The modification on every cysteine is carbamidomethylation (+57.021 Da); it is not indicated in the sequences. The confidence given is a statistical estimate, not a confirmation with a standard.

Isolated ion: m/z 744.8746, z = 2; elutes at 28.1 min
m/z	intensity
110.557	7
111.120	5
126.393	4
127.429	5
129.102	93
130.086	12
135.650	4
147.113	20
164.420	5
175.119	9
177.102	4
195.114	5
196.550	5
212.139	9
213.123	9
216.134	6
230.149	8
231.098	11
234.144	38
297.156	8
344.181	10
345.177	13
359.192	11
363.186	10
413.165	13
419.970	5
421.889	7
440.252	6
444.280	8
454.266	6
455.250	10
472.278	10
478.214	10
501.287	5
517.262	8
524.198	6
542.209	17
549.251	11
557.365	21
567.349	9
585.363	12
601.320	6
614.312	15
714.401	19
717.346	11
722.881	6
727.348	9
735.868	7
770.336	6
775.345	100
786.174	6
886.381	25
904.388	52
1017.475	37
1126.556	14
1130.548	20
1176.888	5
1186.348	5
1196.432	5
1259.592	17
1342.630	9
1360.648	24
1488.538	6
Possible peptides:
  KTELIEPEADESK (99%)
Modifications: none; Chemical formula: C63H105N15O26; Mass error: -0.6 ppm; Matched intensity: 80%; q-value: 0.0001; From protein: SERPINE1 mRNA binding protein 1a (SERBP1, A0A671W122); Residues: 303-315; Taxon: Sparus aurata; Observed mass: 1487.735 Da; Stretches of unproven order: P7-E8
Peak identities:
147.113 → y_1 +K
234.144 → y_2 +S
363.186 → y_3 +E
478.214 → y_4 +D
549.251 → y_5 +A
775.345 → y_7 +PE
904.388 → y_8 +E
1017.475 → y_9 +I
1130.548 → y_10 +L
1259.592 → y_11 +E
1360.648 → y_12 +T
230.149 → b_2 +KT
359.192 → b_3 +E
472.278 → b_4 +L
585.363 → b_5 +I
714.401 → b_6 +E
1126.556 → b_10
1342.630 → b_12 +ES
129.102 → y_1-H2O
130.086 → y_1-NH3
216.134 → y_2-H2O
345.177 → y_3-H2O
886.381 → y_8-H2O
212.139 → b_2-H2O
213.123 → b_2-NH3
454.266 → b_4-H2O
455.250 → b_4-NH3
567.349 → b_5-H2O
444.280 → a_4
557.365 → a_5
735.868 → precursor-H2O(2+)
231.098 → int(TE)
344.181 → int(TEL)
413.165 → int(PEAD)
542.209 → int(PEADE)

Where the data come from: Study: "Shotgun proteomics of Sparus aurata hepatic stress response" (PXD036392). Derived from Sparus aurata. Conditions of this sample: material: liver; trial: overcrowding; time: 54 days. The protease used was trypsin. Acquisition instrument: Q Exactive.